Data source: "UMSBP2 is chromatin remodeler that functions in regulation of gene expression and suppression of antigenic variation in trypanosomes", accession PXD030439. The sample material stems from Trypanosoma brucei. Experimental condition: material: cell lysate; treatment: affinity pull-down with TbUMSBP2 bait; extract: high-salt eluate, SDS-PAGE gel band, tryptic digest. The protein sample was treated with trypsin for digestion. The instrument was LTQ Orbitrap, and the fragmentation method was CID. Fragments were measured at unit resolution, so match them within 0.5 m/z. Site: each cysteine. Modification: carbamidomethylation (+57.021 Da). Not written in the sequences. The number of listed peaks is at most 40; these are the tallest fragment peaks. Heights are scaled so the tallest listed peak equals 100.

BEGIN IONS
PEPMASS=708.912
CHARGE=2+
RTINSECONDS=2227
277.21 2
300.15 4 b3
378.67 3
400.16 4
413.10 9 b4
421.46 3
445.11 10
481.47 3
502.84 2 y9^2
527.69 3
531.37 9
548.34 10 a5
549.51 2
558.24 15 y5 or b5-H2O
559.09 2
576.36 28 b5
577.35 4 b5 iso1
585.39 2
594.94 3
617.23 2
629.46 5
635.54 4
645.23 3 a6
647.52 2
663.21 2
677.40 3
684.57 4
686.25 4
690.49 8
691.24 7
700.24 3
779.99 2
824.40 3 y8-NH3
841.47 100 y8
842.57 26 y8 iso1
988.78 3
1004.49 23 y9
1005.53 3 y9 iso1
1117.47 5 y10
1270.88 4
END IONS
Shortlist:
  LGELYPSVGQLLK (confidence 90%)
Modifications: none | Chemical formula: C66H109N15O19 | Matched intensity: 70% | Bond coverage: 3 of 12 | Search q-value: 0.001 | Source protein: Fatty acyl CoA syntetase 1 (Tb09.160.2770, Q38FC0) | Residues: 472-484 | Measured neutral mass: 1415.809 Da